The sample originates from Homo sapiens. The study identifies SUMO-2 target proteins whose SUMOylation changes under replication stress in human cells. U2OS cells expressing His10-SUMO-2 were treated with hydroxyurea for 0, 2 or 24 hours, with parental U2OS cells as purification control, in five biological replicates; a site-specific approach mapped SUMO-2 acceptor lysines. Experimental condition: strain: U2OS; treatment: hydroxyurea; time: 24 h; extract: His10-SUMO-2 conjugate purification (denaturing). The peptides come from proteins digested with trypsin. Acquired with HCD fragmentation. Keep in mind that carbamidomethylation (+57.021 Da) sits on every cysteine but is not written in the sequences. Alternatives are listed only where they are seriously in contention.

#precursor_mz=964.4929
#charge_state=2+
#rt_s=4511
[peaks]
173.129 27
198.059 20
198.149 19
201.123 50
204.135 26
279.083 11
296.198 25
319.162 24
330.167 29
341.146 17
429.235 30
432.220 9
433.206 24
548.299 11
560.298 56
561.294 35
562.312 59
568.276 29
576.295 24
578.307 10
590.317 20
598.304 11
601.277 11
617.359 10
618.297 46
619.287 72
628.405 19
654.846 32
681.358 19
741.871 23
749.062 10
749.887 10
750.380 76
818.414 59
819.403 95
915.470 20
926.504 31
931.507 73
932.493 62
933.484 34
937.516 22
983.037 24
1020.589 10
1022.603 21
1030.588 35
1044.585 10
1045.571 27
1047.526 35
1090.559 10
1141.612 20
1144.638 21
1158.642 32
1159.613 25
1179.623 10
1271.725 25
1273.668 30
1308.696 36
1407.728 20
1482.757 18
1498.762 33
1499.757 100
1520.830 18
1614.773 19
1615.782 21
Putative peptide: VTIDPENNLISIWNN[+0.9840]GK
Confidence: confident, 98%
Modified residues: deamidation on N15
Theoretical neutral mass: 1926.9687 Da
Error: +1.3 ppm
Share of listed intensity explained: 47%
Bond coverage: 12 of 16
Protein: DNA topoisomerase 2-alpha (TOP2A, P11388)
Organism: Homo sapiens
Observed mass: 1926.971 Da
Residues the ladder does not order: V1-T2, P5-E6, S11-I12, G16-K17
Labelled peaks: 173.129 -> a2+, 201.123 -> b2+, 204.135 -> y2+, 296.198 -> b3-H2O+, 319.162 -> y3+, 330.167 -> internal-TID, 341.146 -> internal-PEN, 429.235 -> b4+, 433.206 -> y4+, 568.276 -> internal-PENNL, 619.287 -> y5+, 681.358 -> internal-PENNLI, 741.871 -> y13-NH3++, 750.380 -> y13++, 819.403 -> y7+, 915.470 -> y8-NH3+, 932.493 -> y8+, 1045.571 -> y9+, 1141.612 -> y10-H2O+, 1159.613 -> y10+, 1273.668 -> y11+, 1499.757 -> y13+, 1614.773 -> y14+, 1615.782 -> y14+ M+1